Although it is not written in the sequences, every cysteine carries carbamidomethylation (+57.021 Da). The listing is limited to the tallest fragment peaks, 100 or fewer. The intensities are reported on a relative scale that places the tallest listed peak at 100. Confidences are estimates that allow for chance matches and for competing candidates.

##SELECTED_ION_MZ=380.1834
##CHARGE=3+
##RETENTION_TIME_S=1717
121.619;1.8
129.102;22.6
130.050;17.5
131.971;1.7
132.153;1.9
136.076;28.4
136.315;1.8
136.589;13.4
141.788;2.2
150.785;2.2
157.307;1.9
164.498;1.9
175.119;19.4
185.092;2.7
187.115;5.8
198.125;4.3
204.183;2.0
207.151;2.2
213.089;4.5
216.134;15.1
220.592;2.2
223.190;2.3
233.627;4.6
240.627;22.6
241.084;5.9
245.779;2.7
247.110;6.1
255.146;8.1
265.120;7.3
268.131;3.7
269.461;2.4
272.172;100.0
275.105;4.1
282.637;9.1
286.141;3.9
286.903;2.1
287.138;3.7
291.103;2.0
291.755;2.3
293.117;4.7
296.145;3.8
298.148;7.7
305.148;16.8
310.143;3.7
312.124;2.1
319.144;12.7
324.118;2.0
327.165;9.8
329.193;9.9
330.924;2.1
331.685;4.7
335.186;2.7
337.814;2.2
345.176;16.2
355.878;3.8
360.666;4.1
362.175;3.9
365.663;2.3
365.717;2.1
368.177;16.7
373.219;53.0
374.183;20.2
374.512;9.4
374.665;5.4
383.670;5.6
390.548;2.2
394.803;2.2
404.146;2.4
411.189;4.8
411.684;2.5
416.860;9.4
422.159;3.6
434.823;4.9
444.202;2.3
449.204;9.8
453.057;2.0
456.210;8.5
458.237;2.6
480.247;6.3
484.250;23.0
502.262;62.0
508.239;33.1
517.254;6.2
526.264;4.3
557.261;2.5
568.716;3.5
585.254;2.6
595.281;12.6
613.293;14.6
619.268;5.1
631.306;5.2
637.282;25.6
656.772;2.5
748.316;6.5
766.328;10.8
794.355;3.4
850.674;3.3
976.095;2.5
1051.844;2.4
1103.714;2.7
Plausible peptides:
1) SKEYEETPR: very high
Chemical formula: C48H75N13O19 | Error: -1.6 ppm | Matched intensity: 61% | Backbone bonds with an ion: 7 of 8 | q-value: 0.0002 | Species: Schizosaccharomyces pombe | Stretches of unproven order: S1-K2
Fragment assignments: immonium Y at 136.076, y2++ at 136.589, y1 at 175.119, y3++ at 187.115, b2-H2O at 198.125, b2 at 216.134, y2-NH3 at 255.146, y2 at 272.172, b5-H2O++ at 310.143, b5++ at 319.144, b3-H2O at 327.165, b3 at 345.176, y3 at 373.219, prec-H2O+++ at 374.183, prec-NH3+++ at 374.512, b6-H2O++ at 374.665, b6++ at 383.670, internal EYE-H2O at 404.146, internal EYE at 422.159, a4 at 480.247, y4-H2O at 484.250, y4 at 502.262, b4 at 508.239, y8-H2O++ at 517.254, y5-H2O at 613.293, b5-H2O at 619.268, y5 at 631.306, b5 at 637.282, b6-H2O at 748.316, b6 at 766.328

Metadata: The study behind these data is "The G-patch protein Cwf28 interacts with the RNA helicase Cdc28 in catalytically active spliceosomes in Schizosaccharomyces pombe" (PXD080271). Sample species: Schizosaccharomyces pombe. Sample conditions: strain: h- cwf28-TAP::KanMX4; genotype: Cwf28 C-terminally TAP-tagged; material: tandem affinity purification eluate from cells; treatment: bait: Cwf28-TAP; medium: YE + 5S, 32 °C; extract: tandem affinity purification, tryptic digest. The protease here was trypsin. Fragmentation was carried out by HCD, with LTQ Orbitrap Elite as the instrument.